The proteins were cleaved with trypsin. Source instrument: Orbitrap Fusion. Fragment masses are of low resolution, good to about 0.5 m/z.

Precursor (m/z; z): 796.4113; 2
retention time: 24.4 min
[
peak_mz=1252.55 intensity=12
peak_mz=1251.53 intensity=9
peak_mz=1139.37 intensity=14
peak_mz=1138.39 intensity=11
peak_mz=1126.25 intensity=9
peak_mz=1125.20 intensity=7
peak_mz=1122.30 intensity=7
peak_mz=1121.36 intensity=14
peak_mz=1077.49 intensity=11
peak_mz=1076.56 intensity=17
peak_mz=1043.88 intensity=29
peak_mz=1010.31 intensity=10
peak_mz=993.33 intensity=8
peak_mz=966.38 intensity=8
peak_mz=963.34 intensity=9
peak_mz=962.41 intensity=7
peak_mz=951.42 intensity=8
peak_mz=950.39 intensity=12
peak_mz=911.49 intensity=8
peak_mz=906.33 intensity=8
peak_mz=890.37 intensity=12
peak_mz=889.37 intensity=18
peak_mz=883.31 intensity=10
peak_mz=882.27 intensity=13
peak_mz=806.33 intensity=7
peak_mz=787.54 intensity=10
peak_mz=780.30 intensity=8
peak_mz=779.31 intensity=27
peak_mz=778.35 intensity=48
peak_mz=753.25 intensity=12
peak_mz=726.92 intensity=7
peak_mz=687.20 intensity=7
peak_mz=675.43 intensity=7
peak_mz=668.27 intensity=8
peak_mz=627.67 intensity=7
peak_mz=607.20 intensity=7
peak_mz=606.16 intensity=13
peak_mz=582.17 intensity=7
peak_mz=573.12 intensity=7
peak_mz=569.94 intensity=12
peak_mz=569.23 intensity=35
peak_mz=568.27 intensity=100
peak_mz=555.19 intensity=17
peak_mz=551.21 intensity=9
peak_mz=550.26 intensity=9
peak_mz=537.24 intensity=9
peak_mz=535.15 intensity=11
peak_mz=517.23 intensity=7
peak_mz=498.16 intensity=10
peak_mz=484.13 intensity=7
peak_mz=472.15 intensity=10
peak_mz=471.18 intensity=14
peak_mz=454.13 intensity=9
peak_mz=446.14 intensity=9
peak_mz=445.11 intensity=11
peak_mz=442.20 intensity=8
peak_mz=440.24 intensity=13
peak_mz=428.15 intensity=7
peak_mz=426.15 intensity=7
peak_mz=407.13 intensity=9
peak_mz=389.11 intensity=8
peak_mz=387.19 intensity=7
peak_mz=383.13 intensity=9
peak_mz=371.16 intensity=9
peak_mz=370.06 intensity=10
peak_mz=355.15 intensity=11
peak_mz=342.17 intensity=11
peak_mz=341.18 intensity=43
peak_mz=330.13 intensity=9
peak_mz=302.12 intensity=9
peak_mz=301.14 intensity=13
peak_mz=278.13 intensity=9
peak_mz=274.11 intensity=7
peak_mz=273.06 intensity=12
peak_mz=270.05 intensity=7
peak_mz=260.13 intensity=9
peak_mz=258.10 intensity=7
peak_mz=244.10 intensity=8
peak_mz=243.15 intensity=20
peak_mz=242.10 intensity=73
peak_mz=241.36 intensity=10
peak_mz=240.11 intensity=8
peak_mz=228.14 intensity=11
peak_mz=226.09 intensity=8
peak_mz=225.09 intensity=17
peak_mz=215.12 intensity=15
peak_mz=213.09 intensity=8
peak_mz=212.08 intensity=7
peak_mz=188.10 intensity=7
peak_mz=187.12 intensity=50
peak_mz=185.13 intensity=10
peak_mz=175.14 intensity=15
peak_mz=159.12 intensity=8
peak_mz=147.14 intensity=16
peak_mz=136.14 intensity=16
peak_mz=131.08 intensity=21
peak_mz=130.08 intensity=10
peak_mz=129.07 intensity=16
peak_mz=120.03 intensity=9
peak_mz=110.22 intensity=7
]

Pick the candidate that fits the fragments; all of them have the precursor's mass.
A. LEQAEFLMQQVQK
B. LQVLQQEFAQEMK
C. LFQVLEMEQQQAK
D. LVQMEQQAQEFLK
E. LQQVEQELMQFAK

B
The b and y ions that match come to 6 for A, 17 for B, 2 for C, 7 for D and 5 for E.

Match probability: 0.99
Marked peaks: {"imm(F)": 120.03, "y(1)-18": 129.07, "y(1)": 147.14, "b(2)-17": 225.09, "b(2)": 242.10, "y(2)-18": 260.13, "y(2)": 278.13, "b(3)": 341.18, "y(3)-18": 389.11, "y(3)": 407.13, "a(4)": 426.15, "b(4)": 454.13, "y(4)-18": 517.23, "y(4)": 535.15, "y(9)^2+": 569.94, "b(5)": 582.17, "y(5)": 606.16, "y(6)": 753.25, "parent-18^2+": 787.54, "y(7)": 882.27, "y(8)": 1010.31, "y(9)": 1138.39, "y(10)": 1251.53}